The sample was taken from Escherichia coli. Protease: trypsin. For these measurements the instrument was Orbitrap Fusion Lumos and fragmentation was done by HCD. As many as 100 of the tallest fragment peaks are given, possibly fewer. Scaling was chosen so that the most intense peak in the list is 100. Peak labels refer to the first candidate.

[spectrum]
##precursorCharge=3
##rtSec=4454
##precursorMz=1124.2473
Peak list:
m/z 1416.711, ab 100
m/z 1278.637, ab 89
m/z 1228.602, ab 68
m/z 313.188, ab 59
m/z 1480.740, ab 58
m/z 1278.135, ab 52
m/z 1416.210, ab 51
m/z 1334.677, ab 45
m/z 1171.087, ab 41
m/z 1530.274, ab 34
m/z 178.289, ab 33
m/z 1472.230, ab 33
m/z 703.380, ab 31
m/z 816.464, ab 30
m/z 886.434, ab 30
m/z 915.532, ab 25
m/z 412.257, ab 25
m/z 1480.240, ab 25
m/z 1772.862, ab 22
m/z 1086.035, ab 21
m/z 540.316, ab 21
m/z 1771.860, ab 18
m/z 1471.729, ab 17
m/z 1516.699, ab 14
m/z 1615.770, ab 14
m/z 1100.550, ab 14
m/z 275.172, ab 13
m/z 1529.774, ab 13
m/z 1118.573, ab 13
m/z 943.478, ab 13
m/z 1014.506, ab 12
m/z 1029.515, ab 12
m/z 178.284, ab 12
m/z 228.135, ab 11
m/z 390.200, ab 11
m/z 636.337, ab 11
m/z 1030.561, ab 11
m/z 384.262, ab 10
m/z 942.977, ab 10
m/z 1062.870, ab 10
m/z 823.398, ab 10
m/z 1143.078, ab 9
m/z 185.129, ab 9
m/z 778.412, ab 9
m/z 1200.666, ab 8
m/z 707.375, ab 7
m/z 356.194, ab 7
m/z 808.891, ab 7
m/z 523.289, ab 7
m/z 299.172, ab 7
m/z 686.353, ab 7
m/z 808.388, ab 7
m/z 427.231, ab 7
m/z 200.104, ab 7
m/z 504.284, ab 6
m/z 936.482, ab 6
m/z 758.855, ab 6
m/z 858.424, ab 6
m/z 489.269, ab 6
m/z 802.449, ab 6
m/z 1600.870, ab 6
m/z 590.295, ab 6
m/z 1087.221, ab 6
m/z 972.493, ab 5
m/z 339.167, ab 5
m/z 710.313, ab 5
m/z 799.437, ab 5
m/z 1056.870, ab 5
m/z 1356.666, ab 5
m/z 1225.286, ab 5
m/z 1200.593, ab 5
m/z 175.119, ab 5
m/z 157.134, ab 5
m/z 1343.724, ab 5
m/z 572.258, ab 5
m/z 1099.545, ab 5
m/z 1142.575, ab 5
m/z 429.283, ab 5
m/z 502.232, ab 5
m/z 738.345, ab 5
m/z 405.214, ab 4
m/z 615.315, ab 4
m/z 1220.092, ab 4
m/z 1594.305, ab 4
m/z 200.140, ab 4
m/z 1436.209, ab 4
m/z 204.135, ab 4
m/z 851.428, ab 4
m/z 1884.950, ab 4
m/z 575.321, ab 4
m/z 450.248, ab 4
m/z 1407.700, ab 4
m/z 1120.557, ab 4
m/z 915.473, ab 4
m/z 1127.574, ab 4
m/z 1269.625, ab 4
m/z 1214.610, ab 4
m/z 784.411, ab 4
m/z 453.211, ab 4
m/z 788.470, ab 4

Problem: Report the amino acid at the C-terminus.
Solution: K, lysine.

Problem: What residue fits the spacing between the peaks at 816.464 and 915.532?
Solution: Observed 99.068, residue mass 99.068, matched to valine (V).

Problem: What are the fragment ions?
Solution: 204.135 = y2 +GK; 275.172 = y3 +A; 390.200 = y4 +D; 489.269 = y5 +V; 636.337 = y6 +F; 707.375 = y7 +A; 778.412 = y8 +A; 915.473 = y9 +H; 972.493 = y10 +G; 1029.515 = y11 +G; 1100.550 = y12 +A; 1228.602 = y13 +Q; 1356.666 = y14 +Q; 1516.699 = y15 +C[Carbamidomethyl]; 758.855 = y15²⁺; 1615.770 = y16 +V; 808.388 = y16²⁺; 1771.860 = y18 +GV; 886.434 = y18²⁺; 1884.950 = y19 +I; 942.977 = y19²⁺; 1014.506 = y20²⁺ +E[Methyl]; 1086.035 = y21²⁺ +E[Methyl]; 1142.575 = y22²⁺ +L; 1171.087 = y23²⁺ +G; 1278.135 = y25²⁺ +VD; 1334.677 = y26²⁺ +L; 1416.210 = y27²⁺ +Y; 1480.240 = y28²⁺ +Q; 1529.774 = y29²⁺ +V; 1062.870 = y30³⁺ +Q; 185.129 = b2 +IA; 313.188 = b3 +Q; 412.257 = b4 +V; 540.316 = b5 +Q; 703.380 = b6 +Y; 816.464 = b7 +L; 915.532 = b8 +V; 1030.561 = b9 +D; 1200.666 = b11 +GL; 1343.724 = b12 +E[Methyl]; 1220.092 = y24-NH3²⁺; 1269.625 = y25-NH3²⁺; 1407.700 = y27-NH3²⁺; 1471.729 = y28-NH3²⁺; 523.289 = b5-NH3; 686.353 = b6-NH3; 799.437 = b7-NH3; 157.134 = a2; 384.262 = a4; 788.470 = a7; 1118.573 = precursor-NH3³⁺; 200.104 = int(AQ); 200.140 = int(QV-CO); 228.135 = int(QV); 299.172 = int(AQV); 356.194 = int(QVQ); 405.214 = int(QYL); 427.231 = int(AQVQ); 504.284 = int(VQYL); 808.891 = y16²⁺ iso1; 943.478 = y19²⁺ iso1; 1143.078 = y22²⁺ iso1; 1278.637 = y25²⁺ iso1; 1416.711 = y27²⁺ iso1; 1472.230 = y28-NH3²⁺ iso1; 1480.740 = y28²⁺ iso1; 1530.274 = y29²⁺ iso1; 1772.862 = y18 iso1

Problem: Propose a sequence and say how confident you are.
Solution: IAQVQYLVDGLE[Methyl]E[Methyl]IGVVC[Carbamidomethyl]QQAGGHAAFVDAGK - high, 90%